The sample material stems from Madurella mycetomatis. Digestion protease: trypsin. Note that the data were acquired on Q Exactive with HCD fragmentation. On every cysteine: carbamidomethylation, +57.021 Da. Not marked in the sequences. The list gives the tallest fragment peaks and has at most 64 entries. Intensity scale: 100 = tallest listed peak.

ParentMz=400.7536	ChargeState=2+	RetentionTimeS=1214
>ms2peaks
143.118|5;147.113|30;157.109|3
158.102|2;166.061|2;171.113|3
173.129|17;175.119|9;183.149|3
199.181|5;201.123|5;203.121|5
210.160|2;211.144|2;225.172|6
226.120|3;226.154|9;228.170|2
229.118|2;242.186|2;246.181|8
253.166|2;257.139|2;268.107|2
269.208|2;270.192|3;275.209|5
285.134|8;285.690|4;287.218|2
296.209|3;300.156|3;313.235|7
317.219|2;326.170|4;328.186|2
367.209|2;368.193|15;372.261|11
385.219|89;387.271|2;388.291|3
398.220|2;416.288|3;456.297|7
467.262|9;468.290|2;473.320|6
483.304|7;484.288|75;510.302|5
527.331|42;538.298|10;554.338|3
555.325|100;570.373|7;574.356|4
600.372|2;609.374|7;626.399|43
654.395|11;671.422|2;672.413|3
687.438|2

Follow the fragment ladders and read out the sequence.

Taking the precursor at m/z 400.7536 with its charge of 2+, we get a neutral mass of 799.493 Da.

The y ladder begins at 19.018 (water plus a proton) and is read from the C-terminus:
y1 147.113: +128.095 = K
y2 246.181: +99.068 = V
y3 317.219: +71.038 = A
y4 416.288: +99.069 = V
Delta (MH+ - last y): 384.21 = a gap, not read here

With a proton (1.007) as the starting point, the b ladder from the N-terminus reads:
b2 270.192: +269.185 = a gap, perhaps L/I + R
b3 385.219: +115.027 = D
b4 484.288: +99.069 = V
b5 555.325: +71.037 = A
b6 654.395: +99.070 = V
From the final b ion to the full peptide (MH+, water subtracted): 128.09 = K

What the steps support is [269.185 Da]DVAVK; they leave the rest open.

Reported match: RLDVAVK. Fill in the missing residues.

RL weighs 269.185, for the gap of 269.185.
The whole peptide comes to 799.492 Da, against 799.493 measured.

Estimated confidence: 99%
Interpreted peaks: 147.11 -> y1; 246.18 -> y2; 317.22 -> y3; 416.29 -> y4; 270.19 -> b2; 385.22 -> b3; 484.29 -> b4; 555.33 -> b5; 654.40 -> b6; 228.17 -> y2-H2O; 253.17 -> b2-NH3; 367.21 -> b3-H2O; 368.19 -> b3-NH3; 467.26 -> b4-NH3; 538.30 -> b5-NH3; 527.33 -> a5; 626.40 -> a6; 143.12 -> internal VA-CO; 171.11 -> internal VA; 201.12 -> internal LD-CO; 229.12 -> internal LD; 328.19 -> internal LDV